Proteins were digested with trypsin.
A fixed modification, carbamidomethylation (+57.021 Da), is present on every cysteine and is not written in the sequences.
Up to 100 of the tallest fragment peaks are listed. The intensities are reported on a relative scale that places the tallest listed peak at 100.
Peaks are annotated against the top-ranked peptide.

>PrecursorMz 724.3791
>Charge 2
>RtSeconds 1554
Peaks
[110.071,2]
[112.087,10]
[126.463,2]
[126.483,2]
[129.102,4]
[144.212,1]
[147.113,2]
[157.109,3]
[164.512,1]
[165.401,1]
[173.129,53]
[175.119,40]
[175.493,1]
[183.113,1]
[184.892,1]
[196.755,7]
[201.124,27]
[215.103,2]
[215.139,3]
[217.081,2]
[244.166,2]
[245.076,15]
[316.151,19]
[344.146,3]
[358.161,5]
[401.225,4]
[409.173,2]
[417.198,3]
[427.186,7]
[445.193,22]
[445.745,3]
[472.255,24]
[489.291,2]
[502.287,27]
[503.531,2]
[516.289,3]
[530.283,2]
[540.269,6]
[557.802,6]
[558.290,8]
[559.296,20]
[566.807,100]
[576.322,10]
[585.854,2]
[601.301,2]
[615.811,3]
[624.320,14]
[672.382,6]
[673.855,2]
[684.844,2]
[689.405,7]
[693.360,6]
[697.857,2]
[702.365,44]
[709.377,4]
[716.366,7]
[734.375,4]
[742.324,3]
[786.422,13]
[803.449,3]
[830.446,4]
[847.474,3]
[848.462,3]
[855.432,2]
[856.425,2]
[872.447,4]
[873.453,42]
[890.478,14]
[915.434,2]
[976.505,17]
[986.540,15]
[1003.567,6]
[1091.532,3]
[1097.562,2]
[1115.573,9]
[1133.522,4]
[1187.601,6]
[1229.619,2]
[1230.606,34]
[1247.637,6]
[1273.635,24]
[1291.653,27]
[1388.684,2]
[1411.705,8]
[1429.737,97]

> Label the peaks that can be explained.
ion	m/z
y1	175.119
y4	489.291
y5	576.322
y6	689.405
y7	803.449
y8	890.478
y8++	445.745
y9	1003.567
y9++	502.287
y10++	566.807
y11	1247.637
y11++	624.320
y12++	673.855
b2	201.124
b3	316.151
b4	445.193
b12	1273.635
y1-H2O	157.109
y3-NH3	401.225
y5-NH3	559.296
y6-NH3	672.382
y7-NH3	786.422
y8-NH3	873.453
y9-NH3	986.540
y10-NH3	1115.573
y10-H2O++	557.802
y10-NH3++	558.290
y11-H2O	1229.619
y11-NH3	1230.606
y11-NH3++	615.811
b2-H2O	183.113
b4-H2O	427.186
b5-H2O	540.269
b7-NH3	742.324
a2	173.129
a4	417.198
int VD	215.103
int DE-CO	217.081
int DE	245.076
int VDE	344.146
int DEL	358.161
imm(R-NH3)	112.087

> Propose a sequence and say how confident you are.
TVDELSNLSASRR
Match probability: 0.99

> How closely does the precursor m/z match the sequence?
Calculated m/z 724.3786 implies an error of +0.7 ppm.

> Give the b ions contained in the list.
b2, b3, b4 and b12.

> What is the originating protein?
Reticulon-like protein (SMACR_00989, A0A8S8ZN34), residues 61 to 73.